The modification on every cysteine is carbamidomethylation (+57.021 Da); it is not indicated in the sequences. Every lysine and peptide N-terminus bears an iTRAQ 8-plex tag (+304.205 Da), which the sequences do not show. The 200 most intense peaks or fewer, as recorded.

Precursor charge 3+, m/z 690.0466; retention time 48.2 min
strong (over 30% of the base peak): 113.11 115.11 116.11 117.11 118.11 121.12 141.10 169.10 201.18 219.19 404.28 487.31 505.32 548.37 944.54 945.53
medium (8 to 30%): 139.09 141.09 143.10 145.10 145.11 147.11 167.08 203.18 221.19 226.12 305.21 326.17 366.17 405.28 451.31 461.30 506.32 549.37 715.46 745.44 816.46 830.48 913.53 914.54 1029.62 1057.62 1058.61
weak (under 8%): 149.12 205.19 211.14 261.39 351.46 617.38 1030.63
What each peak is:
- reporter, 113.11
- reporter, 115.11
- reporter, 116.11
- reporter, 117.11
- reporter, 118.11
- reporter, 121.12
- internal-PA-CO, 141.10
- internal-PA, 169.10
- internal-PL, 211.14
- internal-PAG, 226.12
- whole tag, 305.21
- internal-PLD, 326.17
- b1, 404.28
- b1 13C, 405.28
- y1, 451.31
- b2-H2O, 487.31
- b2, 505.32
- b2 13C, 506.32
- y2, 548.37
- y2 13C, 549.37
- y3-H3PO4, 617.38
- b4, 715.46
- y5-H3PO4, 745.44
- b5, 830.48
- y7-H3PO4, 913.53
- y7-H3PO4 13C, 914.54
- b7, 944.54
- a8, 1029.62
- b8, 1057.62
Possible sequences:
1. VTPLDGGLPAGAS(ph)PK (confident)
Calculated monoisotopic mass: 2067.1227 Da
Intensity explained: 80%
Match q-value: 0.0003
From protein: Elongator complex protein 5 (Elp5, Q24050)
Species: Drosophila melanogaster
Observed mass: 2067.118 Da
Residues the ladder does not order: P3-L4, P9-S13

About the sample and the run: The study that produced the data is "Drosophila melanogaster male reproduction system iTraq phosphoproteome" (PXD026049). Taxonomy: Drosophila melanogaster. The sample: material: male reproductive system (testis, accessory gland, ejaculatory duct, ejaculatory bulb); extract: TiO2 phosphopeptide enrichment; mixed conditions: Wolbachia wMel-infected and uninfected males, 3 replicates each. Proteolysis: trypsin. The spectra come from Q Exactive HF, and fragmentation was by HCD.